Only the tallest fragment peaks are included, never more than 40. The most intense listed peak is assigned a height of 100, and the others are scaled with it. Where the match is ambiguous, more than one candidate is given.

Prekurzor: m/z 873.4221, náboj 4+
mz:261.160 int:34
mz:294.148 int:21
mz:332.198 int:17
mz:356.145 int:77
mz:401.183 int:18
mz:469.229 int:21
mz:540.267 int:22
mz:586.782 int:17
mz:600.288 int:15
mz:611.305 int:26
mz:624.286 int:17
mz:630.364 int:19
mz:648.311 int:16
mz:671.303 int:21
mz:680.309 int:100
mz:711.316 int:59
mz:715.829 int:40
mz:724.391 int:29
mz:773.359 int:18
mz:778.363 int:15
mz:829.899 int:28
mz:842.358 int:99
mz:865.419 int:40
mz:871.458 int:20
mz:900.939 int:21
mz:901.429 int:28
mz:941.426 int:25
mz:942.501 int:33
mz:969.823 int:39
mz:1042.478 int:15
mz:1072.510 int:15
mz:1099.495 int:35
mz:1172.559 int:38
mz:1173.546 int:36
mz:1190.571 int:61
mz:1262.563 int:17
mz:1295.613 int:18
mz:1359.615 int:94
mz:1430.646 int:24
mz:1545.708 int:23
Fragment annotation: 294.148: y2, 624.286: y5, 711.316: y6, 842.358: y7, 941.426: y8, 1042.478: y9, 1099.495: y10, 1262.563: y11, 1359.615: y12, 680.309: y12++, 1430.646: y13, 715.829: y13++, 261.160: b2, 630.364: b6, 1190.571: b12, 1545.708: b15, 778.363: y7-CH4SO, 1295.613: y12-CH4SO, 648.311: y12-CH4SO++, 671.303: y12-H2O++, 1172.559: b12-H2O, 1173.546: b12-NH3, 332.198: internal ALF, 356.145: internal PEE, 469.229: internal PEEL, 540.267: internal PEELA, 611.305: internal PEELAA
Hits:
  IFVGNVDGADTTPEELAALFAPYGTVMSC[+57.0215]AVM[+15.9949]K (confidence 90%)
Mods: carbamidomethylation on C29 and oxidation on M32; Error: +2.5 ppm; Share of listed intensity explained: 76%; Backbone bonds with an ion: 14 of 32; Protein match: RNA-binding protein 14 (RBM14, Q96PK6); Residues: 3-35; Neutral mass: 3489.659 Da; Residues whose order the peaks leave open: I1-F2, V3-V6, D7-T12, P13-E15, L16-F20, C29-V31, M32-K33

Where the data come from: The sample analysed here came from Homo sapiens. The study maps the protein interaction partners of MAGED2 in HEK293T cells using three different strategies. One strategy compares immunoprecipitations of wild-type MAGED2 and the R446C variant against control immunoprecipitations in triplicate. The sample: strain: HEK293T; material: cells; treatment: MAGED2 R446C bait; genotype: MAGED2 R446C. Proteins were cut into peptides with trypsin. Fragmentation mode: HCD.